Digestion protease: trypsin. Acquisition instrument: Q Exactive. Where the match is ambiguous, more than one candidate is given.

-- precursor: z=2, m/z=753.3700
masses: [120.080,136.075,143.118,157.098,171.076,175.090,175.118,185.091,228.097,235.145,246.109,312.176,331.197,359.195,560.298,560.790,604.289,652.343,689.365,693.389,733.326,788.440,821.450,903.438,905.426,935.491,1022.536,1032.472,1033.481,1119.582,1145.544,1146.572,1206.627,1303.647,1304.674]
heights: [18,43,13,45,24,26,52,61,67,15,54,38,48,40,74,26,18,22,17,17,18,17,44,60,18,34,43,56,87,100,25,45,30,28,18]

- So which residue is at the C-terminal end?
  R = arginine.

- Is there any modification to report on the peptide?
  The answer is no.

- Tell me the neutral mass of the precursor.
  1504.725 Da, i.e. (m/z − 1.00728) × 2.

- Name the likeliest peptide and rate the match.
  {"MAPSPSNGAELLYR": 0.99}

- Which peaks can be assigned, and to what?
  y10 = 1119.582, y10 2+ = 560.298, y1 = 175.118, y7 = 821.450, y9 = 1022.536, imm Y = 136.075, y8 = 935.491, y11 = 1206.627, y12 = 1303.647, a2 = 175.090, y12 2+ = 652.343, y5 = 693.389

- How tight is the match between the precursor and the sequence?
  Compared with the calculated m/z (753.3745), the error amounts to -6.0 ppm.

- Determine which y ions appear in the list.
  y1, y5, y7, y8, y9, y10, y11 and y12.

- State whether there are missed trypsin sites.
  Zero missed sites.